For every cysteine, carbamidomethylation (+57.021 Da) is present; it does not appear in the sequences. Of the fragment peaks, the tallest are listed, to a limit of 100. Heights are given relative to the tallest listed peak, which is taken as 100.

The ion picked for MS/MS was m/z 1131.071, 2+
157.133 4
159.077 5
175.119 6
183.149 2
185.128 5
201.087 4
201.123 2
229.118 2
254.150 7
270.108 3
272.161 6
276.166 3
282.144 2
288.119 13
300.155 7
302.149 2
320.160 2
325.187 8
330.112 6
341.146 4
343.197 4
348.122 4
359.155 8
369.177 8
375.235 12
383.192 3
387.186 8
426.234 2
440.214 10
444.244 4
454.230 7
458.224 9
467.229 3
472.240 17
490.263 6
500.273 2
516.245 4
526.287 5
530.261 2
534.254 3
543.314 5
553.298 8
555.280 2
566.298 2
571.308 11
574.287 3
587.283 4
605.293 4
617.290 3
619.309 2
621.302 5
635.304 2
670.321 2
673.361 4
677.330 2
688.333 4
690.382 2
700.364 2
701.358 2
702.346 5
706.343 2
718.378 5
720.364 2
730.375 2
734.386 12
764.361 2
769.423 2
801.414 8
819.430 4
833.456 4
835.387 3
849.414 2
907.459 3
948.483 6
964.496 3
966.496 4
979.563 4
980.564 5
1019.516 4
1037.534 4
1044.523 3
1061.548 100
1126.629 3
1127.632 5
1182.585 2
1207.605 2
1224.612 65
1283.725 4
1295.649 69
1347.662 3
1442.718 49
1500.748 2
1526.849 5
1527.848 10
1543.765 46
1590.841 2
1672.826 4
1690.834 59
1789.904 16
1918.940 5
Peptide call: ALSAEVFTFAYPMVLMDVTR
Probability: 0.99
Modifications: none
Theoretical neutral mass: 2260.1272 Da
Matched intensity: 78%
Source protein: DUF1254 domain-containing protein (H16_B1582, Q0K0V5)
Residues the ladder does not order: A1-L2
Ion assignments: 157.133 -> a2, 159.077 -> int SA, 175.119 -> y1, 185.128 -> b2, 201.087 -> int AE, 201.123 -> int LS, 229.118 -> int EV, 254.150 -> b3-H2O, 270.108 -> int SAE-H2O, 272.161 -> b3, 276.166 -> y2, 282.144 -> int AEV-H2O, 288.119 -> int SAE, 300.155 -> int AEV, 302.149 -> int TFA-H2O, 320.160 -> int TFA, 325.187 -> b4-H2O, 343.197 -> b4, 375.235 -> y3, 387.186 -> int SAEV, 444.244 -> a5, 454.230 -> b5-H2O, 467.229 -> int FTFA, 472.240 -> b5, 490.263 -> y4, 543.314 -> a6, 553.298 -> b6-H2O, 571.308 -> b6, 621.302 -> y5, 690.382 -> a7, 700.364 -> b7-H2O, 718.378 -> b7, 734.386 -> y6, 801.414 -> b8-H2O, 819.430 -> b8, 833.456 -> y7, 948.483 -> b9-H2O, 964.496 -> y8, 966.496 -> b9, 1019.516 -> b10-H2O, 1037.534 -> b10, 1044.523 -> y9-NH3, 1061.548 -> y9, 1182.585 -> b11-H2O, 1224.612 -> y10, 1295.649 -> y11, 1442.718 -> y12, 1543.765 -> y13, 1672.826 -> y14-H2O, 1690.834 -> y14, 1789.904 -> y15, 1918.940 -> y16

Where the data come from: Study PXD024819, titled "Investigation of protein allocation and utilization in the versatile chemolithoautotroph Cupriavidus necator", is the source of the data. Species of origin: Cupriavidus necator H16. Sample conditions: strain: H16 (DSM 428); genome: GCA_000009285.2; material: whole cells; setting: chemostat steady state; medium: minimal medium, ammonium limitation (fructose carbon source); dilution rate: 0.25 per hour. The protein sample was treated with trypsin for digestion. Fragment spectra were generated by HCD and measured on Q Exactive HF.